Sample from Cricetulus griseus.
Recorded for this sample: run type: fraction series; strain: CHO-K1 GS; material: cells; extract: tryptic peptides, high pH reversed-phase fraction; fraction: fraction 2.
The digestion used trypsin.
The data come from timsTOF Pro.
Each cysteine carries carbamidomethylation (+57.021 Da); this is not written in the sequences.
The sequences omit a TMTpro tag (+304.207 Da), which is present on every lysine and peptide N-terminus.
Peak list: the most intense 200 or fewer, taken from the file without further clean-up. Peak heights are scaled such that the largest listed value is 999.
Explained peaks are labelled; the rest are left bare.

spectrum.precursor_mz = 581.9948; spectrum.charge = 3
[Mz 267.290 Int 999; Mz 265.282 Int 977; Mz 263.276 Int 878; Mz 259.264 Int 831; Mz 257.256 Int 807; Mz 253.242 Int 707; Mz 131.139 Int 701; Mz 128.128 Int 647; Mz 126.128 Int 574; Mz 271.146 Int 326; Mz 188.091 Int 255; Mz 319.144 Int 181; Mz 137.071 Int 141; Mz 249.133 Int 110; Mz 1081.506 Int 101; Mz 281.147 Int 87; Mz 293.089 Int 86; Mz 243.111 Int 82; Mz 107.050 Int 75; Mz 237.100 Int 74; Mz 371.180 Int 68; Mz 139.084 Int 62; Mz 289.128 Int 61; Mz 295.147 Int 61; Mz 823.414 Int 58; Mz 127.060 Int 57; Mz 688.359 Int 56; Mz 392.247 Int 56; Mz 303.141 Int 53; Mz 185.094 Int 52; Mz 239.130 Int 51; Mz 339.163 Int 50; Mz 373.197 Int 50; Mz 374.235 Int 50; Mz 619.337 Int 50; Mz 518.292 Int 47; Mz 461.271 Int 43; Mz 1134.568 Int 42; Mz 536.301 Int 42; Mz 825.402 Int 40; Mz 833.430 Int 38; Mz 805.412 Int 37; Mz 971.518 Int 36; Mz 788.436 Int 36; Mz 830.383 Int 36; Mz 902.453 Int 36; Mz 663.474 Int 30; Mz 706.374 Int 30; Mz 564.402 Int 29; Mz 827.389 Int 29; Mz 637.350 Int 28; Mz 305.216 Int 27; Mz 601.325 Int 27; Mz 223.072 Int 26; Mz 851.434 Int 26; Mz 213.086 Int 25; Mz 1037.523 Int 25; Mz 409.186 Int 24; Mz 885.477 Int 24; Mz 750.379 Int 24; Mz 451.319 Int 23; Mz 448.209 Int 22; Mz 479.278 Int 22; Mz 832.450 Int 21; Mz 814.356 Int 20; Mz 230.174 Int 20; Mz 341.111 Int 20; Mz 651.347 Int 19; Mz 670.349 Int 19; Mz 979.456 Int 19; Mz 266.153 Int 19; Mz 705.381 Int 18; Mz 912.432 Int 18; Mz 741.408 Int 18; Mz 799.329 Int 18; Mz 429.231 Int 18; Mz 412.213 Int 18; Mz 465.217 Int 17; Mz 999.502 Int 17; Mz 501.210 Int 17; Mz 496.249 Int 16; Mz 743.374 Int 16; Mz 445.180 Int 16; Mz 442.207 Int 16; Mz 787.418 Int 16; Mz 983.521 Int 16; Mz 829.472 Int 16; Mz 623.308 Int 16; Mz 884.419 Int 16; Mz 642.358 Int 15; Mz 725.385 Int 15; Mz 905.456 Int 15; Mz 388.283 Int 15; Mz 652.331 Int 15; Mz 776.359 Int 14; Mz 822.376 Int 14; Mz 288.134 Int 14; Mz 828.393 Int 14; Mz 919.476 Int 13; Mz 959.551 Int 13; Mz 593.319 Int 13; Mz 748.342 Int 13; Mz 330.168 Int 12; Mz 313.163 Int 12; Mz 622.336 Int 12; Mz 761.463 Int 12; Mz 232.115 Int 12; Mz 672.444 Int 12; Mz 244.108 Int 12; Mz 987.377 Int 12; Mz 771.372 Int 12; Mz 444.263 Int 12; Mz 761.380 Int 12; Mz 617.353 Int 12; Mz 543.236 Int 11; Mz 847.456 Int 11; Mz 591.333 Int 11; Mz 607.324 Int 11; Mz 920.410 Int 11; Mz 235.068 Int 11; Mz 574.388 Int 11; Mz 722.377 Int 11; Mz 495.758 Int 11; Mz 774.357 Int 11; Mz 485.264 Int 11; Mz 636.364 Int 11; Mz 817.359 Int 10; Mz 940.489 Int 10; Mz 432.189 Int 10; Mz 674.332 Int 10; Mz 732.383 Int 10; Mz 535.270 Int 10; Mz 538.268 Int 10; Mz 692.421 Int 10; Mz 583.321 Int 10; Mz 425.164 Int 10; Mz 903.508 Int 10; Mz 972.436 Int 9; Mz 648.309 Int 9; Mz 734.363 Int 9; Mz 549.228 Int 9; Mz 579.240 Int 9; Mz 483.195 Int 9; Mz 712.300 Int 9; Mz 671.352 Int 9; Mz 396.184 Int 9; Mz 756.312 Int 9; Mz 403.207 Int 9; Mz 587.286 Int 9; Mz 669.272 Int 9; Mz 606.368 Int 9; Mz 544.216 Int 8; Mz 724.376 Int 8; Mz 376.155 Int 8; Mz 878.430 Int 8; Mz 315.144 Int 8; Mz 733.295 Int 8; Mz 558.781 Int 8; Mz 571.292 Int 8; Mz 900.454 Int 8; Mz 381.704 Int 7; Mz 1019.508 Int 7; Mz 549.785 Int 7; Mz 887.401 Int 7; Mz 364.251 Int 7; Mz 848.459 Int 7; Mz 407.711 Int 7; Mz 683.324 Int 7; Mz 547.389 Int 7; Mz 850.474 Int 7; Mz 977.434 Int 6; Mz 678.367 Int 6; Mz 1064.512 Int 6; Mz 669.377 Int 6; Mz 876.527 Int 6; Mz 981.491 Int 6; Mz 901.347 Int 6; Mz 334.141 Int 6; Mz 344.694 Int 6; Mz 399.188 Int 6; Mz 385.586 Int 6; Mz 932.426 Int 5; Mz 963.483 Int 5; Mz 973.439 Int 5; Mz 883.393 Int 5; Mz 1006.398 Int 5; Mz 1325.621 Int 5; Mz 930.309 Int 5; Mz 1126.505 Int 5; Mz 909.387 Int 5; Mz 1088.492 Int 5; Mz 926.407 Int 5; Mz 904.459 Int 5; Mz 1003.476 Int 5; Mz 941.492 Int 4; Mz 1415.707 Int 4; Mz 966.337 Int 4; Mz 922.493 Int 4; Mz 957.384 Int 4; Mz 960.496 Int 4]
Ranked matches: unassigned